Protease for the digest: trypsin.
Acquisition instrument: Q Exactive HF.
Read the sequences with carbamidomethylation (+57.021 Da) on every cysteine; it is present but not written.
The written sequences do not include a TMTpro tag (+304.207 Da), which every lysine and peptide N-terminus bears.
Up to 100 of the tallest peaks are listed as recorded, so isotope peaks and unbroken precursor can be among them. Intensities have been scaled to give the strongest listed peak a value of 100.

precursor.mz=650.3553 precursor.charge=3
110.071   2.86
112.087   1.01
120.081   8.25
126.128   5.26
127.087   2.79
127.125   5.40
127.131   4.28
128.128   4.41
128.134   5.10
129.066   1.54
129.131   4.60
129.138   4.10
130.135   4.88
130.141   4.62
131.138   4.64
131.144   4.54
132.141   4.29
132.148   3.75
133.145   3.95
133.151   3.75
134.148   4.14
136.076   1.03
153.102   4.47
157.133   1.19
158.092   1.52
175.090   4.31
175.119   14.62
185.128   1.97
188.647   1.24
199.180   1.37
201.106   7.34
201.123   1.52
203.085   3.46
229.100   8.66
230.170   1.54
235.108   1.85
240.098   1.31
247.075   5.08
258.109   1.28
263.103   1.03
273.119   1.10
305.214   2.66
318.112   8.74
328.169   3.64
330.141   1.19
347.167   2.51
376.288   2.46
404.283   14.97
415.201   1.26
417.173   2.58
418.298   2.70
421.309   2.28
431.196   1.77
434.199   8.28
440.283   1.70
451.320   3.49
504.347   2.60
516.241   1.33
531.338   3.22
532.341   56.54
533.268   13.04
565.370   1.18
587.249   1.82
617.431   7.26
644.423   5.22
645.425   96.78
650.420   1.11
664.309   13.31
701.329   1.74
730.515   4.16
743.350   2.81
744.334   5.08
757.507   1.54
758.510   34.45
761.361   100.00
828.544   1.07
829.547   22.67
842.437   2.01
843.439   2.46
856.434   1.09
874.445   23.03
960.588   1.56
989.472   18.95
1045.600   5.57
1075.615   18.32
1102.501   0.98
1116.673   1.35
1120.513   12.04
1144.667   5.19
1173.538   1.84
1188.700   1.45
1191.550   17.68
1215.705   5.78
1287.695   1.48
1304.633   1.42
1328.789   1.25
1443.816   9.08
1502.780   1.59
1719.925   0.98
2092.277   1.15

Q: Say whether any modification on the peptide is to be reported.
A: Negative.

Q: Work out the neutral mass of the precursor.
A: 1948.044 Da [(m/z − 1.00728) × 3].

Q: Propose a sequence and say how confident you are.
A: VQLIAMDLPMVSGDR 99%

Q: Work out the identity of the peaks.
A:
- Imm-R-NH3, 112.09
- reporter, 126.13
- reporter, 127.13
- reporter, 127.13
- reporter, 128.13
- reporter, 128.13
- reporter, 129.13
- reporter, 129.14
- reporter, 130.14
- reporter, 130.14
- reporter, 131.14
- reporter, 131.14
- reporter, 132.14
- reporter, 132.15
- reporter, 133.15
- reporter, 133.15
- reporter, 134.15
- internal-IA-CO, 157.13
- y1-NH3, 158.09
- internal-AM-CO, 175.09
- y1, 175.12
- internal-IA, 185.13
- internal-PM-CO, 201.11
- internal-AM, 203.09
- internal-PM, 229.10
- internal-MD, 247.08
- y2-NH3, 273.12
- intact tag, 305.21
- internal-AMD, 318.11
- internal-PMV, 328.17
- y3-NH3, 330.14
- y3, 347.17
- a1, 376.29
- b1, 404.28
- internal-PMVS, 415.20
- y4-NH3, 417.17
- internal-IAMD, 431.20
- y4, 434.20
- a2, 504.35
- y5-NH3, 516.24
- b2, 532.34
- y5, 533.27
- internal-PMVSGD, 587.25
- a3, 617.43
- b3, 645.43
- y6, 664.31
- a4, 730.52
- y7-H2O, 743.35
- y7-NH3, 744.33
- b4, 758.51
- y7, 761.36
- b5, 829.55
- y8-H2O, 856.43
- y8, 874.45
- b6, 960.59
- y9, 989.47
- b7, 1075.62
- y10-H2O, 1102.50
- y10, 1120.51
- y11-H2O, 1173.54
- b8, 1188.70
- y11, 1191.55
- y12, 1304.63

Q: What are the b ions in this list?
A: b1, b2, b3, b4, b5, b6, b7 and b8.

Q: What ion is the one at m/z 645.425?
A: The ion at m/z 645.425 is b3, corresponding to the first 3 residues (VQL), charge 1+.